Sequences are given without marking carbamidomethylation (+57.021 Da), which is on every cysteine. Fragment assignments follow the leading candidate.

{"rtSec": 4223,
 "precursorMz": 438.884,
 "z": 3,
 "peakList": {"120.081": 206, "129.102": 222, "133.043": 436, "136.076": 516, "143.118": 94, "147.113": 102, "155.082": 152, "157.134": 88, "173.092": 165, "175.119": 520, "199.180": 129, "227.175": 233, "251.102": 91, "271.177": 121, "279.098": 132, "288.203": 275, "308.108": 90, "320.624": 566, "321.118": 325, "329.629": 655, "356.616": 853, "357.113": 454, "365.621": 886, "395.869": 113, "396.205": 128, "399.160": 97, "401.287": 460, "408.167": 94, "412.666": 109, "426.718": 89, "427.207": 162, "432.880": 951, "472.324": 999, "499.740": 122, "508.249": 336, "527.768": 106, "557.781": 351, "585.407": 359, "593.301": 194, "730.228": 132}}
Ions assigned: 136.076 imm Y, 173.092 a2, 175.119 y1, 199.180 int LL-CO, 227.175 int LL, 271.177 y2-NH3, 288.203 y2, 395.869 y10^3, 396.205 y10^3+i, 401.287 y3, 426.718 y7^2, 432.880 precursor-H2O^3, 472.324 y4, 499.740 y8-NH3^2, 508.249 y8^2, 557.781 y9^2, 585.407 y5, 593.301 y10^2, 730.228 b6
Proposed peptide: EAVYNDIALLR, carrying a calcium ion in place of two protons (+37.947 Da) at an undetermined site (90%)

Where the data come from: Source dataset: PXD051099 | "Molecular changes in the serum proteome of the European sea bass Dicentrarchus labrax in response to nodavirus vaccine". This sample is of Dicentrarchus labrax origin. Conditions of this sample: material: blood serum. Proteins were digested with trypsin. The mass spectrometer used for acquisition was Orbitrap Exploris 480.